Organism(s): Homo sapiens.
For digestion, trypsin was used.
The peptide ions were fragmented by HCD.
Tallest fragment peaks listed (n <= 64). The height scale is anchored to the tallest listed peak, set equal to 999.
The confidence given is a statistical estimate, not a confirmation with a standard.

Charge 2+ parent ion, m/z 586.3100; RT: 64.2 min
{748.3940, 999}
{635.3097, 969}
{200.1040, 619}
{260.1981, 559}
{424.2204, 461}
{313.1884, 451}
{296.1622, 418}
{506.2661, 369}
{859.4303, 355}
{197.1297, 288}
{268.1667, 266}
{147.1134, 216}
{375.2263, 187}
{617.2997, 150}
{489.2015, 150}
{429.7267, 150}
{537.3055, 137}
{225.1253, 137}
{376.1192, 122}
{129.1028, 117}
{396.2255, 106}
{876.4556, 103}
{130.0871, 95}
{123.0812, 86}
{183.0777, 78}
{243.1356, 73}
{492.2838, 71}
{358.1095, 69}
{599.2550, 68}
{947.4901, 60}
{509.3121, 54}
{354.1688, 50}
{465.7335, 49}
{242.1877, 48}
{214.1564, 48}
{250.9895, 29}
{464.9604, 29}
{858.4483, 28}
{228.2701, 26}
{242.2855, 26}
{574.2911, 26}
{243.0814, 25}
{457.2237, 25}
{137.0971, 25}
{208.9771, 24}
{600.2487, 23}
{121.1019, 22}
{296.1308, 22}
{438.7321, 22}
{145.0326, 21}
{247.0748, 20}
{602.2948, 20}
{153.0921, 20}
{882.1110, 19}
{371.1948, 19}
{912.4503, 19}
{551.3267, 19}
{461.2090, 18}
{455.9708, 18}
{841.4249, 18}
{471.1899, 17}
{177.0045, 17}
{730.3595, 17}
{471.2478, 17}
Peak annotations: 147.11: y1; 260.20: y2; 375.23: y3; 506.27: y4; 635.31: y5; 748.39: y6; 876.46: y7; 438.73: y7 2+; 947.49: y8; 225.13: b2; 296.16: b3; 424.22: b4; 537.31: b5; 129.10: y1-H2O; 130.09: y1-NH3; 242.19: y2-H2O; 617.30: y5-H2O; 858.45: y7-H2O; 859.43: y7-NH3; 429.73: y7-H2O 2+; 465.73: y8-NH3 2+; 197.13: a2; 268.17: a3; 396.23: a4; 509.31: a5; 200.10: internal-AQ; 243.14: internal-IE; 247.07: internal-MD; 313.19: internal-LAQ; 358.11: internal-EMD-H2O; 371.19: internal-QIE; 376.12: internal-EMD; 489.20: internal-IEMD
Ranking: {"[-17.0265]-QLAQIEMDLK": 0.99}
PTMs: cyclisation to pyroglutamate on the N-terminus
Formula: C51H86N12O17S
Calculated mass: 1170.5955 Da
Bond coverage: 8 of 9
Protein's organism: Homo sapiens
Precursor neutral mass: 1170.605 Da